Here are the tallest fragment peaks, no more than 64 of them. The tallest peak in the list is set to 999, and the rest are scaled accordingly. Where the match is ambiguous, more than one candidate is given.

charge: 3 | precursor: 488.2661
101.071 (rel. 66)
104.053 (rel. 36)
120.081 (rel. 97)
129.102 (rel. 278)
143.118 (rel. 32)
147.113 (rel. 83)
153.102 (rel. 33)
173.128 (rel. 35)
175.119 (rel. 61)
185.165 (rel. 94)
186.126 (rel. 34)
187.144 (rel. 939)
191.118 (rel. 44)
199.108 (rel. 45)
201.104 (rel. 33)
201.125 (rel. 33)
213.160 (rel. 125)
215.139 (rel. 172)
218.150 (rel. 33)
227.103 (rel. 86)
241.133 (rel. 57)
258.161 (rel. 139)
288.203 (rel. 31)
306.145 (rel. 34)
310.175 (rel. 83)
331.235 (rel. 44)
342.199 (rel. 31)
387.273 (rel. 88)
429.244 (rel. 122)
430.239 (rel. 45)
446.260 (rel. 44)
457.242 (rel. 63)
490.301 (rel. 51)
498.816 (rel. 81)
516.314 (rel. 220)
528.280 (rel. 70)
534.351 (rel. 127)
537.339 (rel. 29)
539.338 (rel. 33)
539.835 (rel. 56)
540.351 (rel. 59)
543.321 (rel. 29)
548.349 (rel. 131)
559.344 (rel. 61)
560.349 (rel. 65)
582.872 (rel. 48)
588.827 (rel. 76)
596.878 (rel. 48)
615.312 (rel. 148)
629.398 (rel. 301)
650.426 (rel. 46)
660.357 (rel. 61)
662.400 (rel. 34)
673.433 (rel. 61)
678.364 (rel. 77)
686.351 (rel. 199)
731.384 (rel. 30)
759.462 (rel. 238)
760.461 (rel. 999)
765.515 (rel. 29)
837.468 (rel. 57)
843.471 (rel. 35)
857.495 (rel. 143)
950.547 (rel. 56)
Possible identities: {"AFKIMSVASAFYK": "probable"}
Modified residues: none; Calculated monoisotopic mass: 1461.7690 Da; Share of listed intensity explained: 19%; Bond coverage: 7 of 12; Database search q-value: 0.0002; Residues the ladder does not order: A1-S6
Fragment assignments: 147.113 = y1, 310.175 = y2, 457.242 = y3, 528.280 = y4, 615.312 = y5, 686.351 = y6, 678.364 = b6, 129.102 = y1-H2O, 201.104 = b2-H2O, 660.357 = b6-H2O, 191.118 = a2, 104.053 = immonium M, 120.081 = immonium F
Apparently also in the isolation window: KIGQLKLTNVPMLEVLR, charge 4, m/z 488.80; its peaks: 175.119 = y1, 288.203 = y2, 387.273 = y3, 516.314 = y4, 540.351 = b5, 629.398 = y5, 857.495 = y7

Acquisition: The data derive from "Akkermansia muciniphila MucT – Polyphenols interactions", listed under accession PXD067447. organism=Akkermansia muciniphila ATCC BAA-835. Sample details: strain: MucT (ATCC BAA-835); material: cells; medium: basal medium; treatment: vehicle control; time: 12 h. Protease for the digest: trypsin. Fragment spectra were generated by HCD and measured on Orbitrap Exploris 480.